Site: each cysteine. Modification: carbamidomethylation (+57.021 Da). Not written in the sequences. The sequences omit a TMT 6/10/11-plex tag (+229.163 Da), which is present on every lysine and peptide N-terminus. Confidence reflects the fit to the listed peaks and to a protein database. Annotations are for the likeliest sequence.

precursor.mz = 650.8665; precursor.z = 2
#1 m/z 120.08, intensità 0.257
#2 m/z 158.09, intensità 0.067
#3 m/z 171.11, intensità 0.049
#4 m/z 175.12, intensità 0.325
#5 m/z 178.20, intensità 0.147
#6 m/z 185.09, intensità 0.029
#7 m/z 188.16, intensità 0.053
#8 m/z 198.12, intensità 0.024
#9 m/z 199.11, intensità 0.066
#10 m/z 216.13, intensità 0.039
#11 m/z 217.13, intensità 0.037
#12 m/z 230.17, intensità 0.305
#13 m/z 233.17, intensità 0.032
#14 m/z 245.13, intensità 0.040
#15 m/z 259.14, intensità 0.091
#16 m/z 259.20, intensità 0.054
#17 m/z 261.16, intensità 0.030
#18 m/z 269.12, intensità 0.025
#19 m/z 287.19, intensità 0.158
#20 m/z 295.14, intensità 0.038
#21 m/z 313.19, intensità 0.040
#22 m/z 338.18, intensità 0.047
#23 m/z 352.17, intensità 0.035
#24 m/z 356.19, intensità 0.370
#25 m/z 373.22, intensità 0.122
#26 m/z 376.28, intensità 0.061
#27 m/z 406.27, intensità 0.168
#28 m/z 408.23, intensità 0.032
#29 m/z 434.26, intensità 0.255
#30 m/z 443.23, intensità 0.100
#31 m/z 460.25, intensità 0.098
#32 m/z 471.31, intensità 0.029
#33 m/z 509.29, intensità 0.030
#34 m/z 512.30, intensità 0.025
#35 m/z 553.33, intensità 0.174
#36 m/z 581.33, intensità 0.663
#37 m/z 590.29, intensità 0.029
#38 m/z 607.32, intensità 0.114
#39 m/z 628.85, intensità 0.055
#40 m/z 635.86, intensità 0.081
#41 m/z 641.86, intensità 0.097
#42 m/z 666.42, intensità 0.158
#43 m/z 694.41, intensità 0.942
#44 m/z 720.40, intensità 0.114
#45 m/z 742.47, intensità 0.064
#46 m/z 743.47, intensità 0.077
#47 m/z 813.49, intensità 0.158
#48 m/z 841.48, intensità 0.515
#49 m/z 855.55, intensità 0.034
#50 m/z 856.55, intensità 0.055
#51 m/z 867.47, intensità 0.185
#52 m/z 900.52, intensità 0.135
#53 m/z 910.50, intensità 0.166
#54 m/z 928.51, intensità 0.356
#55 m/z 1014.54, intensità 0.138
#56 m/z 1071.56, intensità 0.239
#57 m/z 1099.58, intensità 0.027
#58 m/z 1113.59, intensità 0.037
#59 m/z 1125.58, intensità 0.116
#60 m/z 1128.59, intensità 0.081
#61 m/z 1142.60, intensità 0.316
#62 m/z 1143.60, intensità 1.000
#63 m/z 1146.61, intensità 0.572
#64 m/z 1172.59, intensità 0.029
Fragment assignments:
* 175.12 = y1
* 373.22 = y3
* 460.25 = y4
* 607.32 = y5
* 720.40 = y6
* 867.47 = y7
* 1014.54 = y8
* 287.19 = b1
* 434.26 = b2
* 581.33 = b3
* 694.41 = b4
* 841.48 = b5
* 928.51 = b6
* 158.09 = y1-NH3
* 259.14 = y2-NH3
* 356.19 = y3-NH3
* 443.23 = y4-NH3
* 590.29 = y5-NH3
* 910.50 = b6-H2O
* 259.20 = a1
* 406.27 = a2
* 553.33 = a3
* 666.42 = a4
* 813.49 = a5
* 900.52 = a6
* 641.86 = precursor-H2O++
* 171.11 = int PT-CO
* 185.09 = int SP
* 199.11 = int PT
* 233.17 = int FL-CO
* 261.16 = int FL
* 295.14 = int FF
* 408.23 = int FFL
* 120.08 = imm(F)
* 230.17 = intact tag
Ranking:
1. GFFLFSPTR (confidence 99%)
Chemical formula: C61[13C]4H94N13[15N]O14 | Theoretical neutral mass: 1299.7178 Da | Taxon: Mus musculus | Residues whose order the peaks leave open: P7-T8

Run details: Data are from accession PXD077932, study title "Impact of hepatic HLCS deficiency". The specimen is from Mus musculus. Sample conditions: run type: fraction series; material: liver; genotype: Hlcs floxed; time: 24 h fasted; tmt mix: eGFP-injected control and iCre-injected Hlcs liver knockout; fraction: 24. Cleaved with trypsin. Spectra were acquired by HCD fragmentation; the instrument was Orbitrap Fusion Lumos.